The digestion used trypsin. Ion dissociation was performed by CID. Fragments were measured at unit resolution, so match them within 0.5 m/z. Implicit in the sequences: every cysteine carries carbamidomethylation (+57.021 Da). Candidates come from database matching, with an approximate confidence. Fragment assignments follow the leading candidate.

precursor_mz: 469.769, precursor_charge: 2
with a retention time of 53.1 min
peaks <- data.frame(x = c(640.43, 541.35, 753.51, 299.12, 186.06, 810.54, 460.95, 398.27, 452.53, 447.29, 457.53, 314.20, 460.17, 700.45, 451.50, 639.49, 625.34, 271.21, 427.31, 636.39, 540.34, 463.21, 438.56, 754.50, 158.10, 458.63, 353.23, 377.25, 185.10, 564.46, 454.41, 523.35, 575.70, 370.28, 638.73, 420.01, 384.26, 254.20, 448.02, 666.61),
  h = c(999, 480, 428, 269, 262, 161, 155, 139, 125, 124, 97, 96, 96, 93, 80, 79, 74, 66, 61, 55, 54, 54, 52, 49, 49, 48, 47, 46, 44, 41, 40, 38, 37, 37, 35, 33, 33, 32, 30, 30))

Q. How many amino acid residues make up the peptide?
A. Peptide length = 8 residues.

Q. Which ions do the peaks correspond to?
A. y1 (185.10); y6 (753.51); y6++ (377.25); y7 (810.54); b2 (186.06); b3 (314.20); b4 (427.31); b5 (540.34); b7 (754.50); b5-NH3 (523.35); a2 (158.10); precursor-H2O++ (460.95)

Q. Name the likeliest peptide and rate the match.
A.
- QGQLIDVR[+10.0083] 99%

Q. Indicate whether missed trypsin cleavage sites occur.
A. It has none.